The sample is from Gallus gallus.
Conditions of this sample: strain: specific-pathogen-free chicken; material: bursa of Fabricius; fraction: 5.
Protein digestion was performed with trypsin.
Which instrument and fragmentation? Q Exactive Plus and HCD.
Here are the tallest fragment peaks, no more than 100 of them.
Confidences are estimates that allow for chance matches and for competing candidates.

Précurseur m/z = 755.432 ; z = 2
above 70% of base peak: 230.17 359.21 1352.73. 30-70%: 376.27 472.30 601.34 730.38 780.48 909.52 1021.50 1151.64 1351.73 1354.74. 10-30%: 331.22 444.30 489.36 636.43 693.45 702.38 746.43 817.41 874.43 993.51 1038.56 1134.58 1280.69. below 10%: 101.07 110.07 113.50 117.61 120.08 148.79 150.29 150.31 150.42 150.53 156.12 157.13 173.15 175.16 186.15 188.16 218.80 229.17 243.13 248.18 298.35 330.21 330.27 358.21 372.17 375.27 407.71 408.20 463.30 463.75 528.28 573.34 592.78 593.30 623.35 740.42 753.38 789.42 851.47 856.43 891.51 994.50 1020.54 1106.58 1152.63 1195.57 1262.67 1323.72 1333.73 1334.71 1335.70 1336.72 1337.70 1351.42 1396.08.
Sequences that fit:
1. [TMT6plex]-ELEESGFLK[TMT6plex] 99%
Chemical formula: C63[13C]8H114N12[15N]2O21; Monoisotopic mass: 1508.8492 Da; Matched intensity: 67%; Bond coverage: 8 of 8; Order not shown by the fragments: none
Peak identities:
* 230.17 = tag ion
* 359.21 = b1
* 376.27 = y1
* 1021.50 = b7
* 601.34 = b3
* 730.38 = b4
* 780.48 = y5
* 472.30 = b2
* 1151.64 = y8
* 909.52 = y6
* 489.36 = y2
* 746.43 = precursor-18^2
* 874.43 = b6
* 331.22 = a1
* 1038.56 = y7
* 1134.58 = b8
* 693.45 = y4
* 993.51 = a7
* 817.41 = b5
* 444.30 = a2
* 636.43 = y3
* 702.38 = a4
* 573.34 = a3
* 120.08 = imm(F)
* 789.42 = a5
* 891.51 = y6-18
* 856.43 = b6-18
* 372.17 = int. LEE
* 243.13 = int. LE